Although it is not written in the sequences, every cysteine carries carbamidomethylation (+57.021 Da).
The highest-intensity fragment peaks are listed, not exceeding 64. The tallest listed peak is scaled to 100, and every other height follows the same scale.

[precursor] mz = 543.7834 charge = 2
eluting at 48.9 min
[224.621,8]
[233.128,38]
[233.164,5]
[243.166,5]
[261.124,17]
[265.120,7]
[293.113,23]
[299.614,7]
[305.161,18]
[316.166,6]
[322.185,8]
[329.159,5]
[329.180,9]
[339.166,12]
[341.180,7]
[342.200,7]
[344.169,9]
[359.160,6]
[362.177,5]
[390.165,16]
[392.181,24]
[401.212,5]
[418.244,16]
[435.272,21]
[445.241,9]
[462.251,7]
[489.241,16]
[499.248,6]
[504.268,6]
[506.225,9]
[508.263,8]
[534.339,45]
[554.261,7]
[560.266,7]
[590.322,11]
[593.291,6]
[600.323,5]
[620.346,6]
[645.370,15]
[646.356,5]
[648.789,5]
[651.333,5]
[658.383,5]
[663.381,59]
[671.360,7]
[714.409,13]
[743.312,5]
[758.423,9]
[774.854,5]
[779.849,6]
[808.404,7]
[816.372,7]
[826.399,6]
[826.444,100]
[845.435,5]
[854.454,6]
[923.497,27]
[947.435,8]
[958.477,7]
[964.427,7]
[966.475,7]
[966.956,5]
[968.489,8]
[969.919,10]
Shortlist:
#1 YPYEVLFR (confidence 0.99)
Monoisotopic mass: 1085.5546 Da
Cleavages seen: 6 of 7
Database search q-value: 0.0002
Precursor neutral mass: 1085.552 Da
Order taken from the database: F7-R8
Peak identities: 826.44 = y6, 663.38 = y5, 534.34 = y4, 233.13 = a2, 923.50 = y7, 392.18 = int YEV, 293.11 = int YE, 435.27 = y3, 305.16 = y2-NH3, 261.12 = b2, 418.24 = y3-NH3, 390.17 = int PYE, 645.37 = y5-H2O, 322.19 = y2, 462.25 = y7²⁺, 265.12 = int YE-CO, 342.20 = int EVL, 646.36 = y5-NH3

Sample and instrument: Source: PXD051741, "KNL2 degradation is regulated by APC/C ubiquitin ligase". Taxon: Arabidopsis thaliana. Experimental condition: extract: IgG bead affinity purification, in-gel tryptic digest. Cleavage enzyme: trypsin. The spectra were recorded on maXis.